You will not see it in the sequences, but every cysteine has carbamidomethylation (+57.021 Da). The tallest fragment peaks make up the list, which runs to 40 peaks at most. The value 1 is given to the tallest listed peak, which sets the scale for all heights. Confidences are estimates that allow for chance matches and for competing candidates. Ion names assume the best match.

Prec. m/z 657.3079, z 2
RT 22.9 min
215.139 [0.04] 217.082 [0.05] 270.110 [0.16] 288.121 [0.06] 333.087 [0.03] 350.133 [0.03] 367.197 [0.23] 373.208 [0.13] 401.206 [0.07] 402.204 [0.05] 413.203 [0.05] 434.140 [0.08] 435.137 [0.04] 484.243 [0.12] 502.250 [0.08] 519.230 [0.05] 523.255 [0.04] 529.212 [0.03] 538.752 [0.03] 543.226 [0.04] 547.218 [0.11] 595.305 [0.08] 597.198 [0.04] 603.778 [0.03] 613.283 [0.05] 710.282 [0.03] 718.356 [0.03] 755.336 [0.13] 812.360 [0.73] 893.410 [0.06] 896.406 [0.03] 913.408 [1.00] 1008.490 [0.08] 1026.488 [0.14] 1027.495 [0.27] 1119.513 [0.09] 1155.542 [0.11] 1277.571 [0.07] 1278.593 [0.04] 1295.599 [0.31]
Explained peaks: 215.139 = int(LT); 217.082 = int(SE); 270.110 = b(3)-H2O+; 288.121 = b(3)+; 333.087 = int(GCD); 367.197 = y(3)+; 373.208 = a(4)+; 401.206 = b(4)+; 484.243 = b(5)-H2O+; 502.250 = b(5)+; 595.305 = y(5)+; 613.283 = y(11)-NH3++; 755.336 = y(6)+; 812.360 = y(7)+; 913.408 = y(8)+; 1008.490 = y(9)-H2O+; 1026.488 = y(9)+; 1155.542 = y(10)+
Potential peptides:
1. ASELTGCDIYGK (confidence 0.99)
Mass error: +3.3 ppm
Intensity explained: 68%

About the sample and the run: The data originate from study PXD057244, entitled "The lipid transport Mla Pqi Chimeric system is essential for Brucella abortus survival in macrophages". The biological source of the sample is Brucella abortus. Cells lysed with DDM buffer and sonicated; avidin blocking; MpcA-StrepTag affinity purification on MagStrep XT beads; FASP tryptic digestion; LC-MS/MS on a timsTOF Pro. Experimental condition: material: cell lysate; extract: Strep-tag affinity pull-down of MpcA (MagStrep XT beads). The peptides come from proteins digested with trypsin. Acquisition instrument: timsTOF Pro.